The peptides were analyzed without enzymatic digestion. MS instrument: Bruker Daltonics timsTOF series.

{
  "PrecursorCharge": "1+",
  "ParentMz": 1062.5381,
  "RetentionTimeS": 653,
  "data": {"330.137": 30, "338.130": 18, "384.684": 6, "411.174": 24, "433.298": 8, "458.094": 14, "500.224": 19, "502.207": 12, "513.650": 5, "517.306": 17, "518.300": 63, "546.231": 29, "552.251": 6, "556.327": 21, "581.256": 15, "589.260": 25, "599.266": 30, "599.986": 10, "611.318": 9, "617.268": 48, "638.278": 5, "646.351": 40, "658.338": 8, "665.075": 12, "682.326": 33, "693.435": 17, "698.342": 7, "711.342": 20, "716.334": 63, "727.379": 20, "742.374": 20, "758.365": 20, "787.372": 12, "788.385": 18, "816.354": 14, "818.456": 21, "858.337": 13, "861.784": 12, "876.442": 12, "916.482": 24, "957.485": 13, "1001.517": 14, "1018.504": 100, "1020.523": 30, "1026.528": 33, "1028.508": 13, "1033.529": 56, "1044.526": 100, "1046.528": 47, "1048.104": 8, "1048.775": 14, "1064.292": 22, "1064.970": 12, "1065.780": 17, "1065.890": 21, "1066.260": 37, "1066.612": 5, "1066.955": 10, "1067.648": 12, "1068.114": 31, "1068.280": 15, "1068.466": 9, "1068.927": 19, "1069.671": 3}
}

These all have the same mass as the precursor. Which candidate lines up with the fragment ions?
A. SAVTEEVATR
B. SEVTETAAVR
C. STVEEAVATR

The peptide is STVEEAVATR (C).

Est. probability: 0.99
Peaks accounted for: 517.306 y(5); 646.351 y(6) +E; 546.231 b(5); 617.268 b(6) +A; 716.334 b(7) +V; 787.372 b(8) +A; 758.365 y(7)-NH3; 957.485 y(9)-H2O; 599.266 b(6)-H2O; 1044.526 prec-H2O